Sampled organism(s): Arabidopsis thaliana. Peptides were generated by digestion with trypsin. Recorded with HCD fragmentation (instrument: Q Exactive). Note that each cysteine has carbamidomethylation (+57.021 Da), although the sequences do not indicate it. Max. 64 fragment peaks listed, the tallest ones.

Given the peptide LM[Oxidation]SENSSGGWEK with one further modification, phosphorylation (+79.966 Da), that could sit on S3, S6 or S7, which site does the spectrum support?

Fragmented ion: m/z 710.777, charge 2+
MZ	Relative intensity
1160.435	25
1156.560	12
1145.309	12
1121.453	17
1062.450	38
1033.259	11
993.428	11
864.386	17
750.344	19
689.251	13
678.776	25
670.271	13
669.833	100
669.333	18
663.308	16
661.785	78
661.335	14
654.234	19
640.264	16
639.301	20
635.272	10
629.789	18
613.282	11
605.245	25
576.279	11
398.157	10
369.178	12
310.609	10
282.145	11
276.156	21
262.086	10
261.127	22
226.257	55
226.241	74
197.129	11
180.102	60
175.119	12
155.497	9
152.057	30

The site of modification is S3; the peptide is LM[Oxidation]S[Phospho]ENSSGGWEK. y7 at 750.344, y8 at 864.386 and y9 at 993.428 will fit S3 but will not fit S6. On the basis of y6 at 663.308, y7 at 750.344 and y8 at 864.386, the site that fits is S3, not S7.

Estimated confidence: almost certain, 99%
Labelled peaks: 197.129 = b2-CH4SO | 261.127 = b2 | 276.156 = y2 | 576.279 = y5 | 605.245 = y11-H3PO4++ | 654.234 = y11++ | 661.785 = prec-H3PO4++ | 663.308 = y6 | 678.776 = prec-CH4SO++ | 750.344 = y7 | 864.386 = y8 | 993.428 = y9 | 1062.450 = y10-H3PO4 | 1160.435 = y10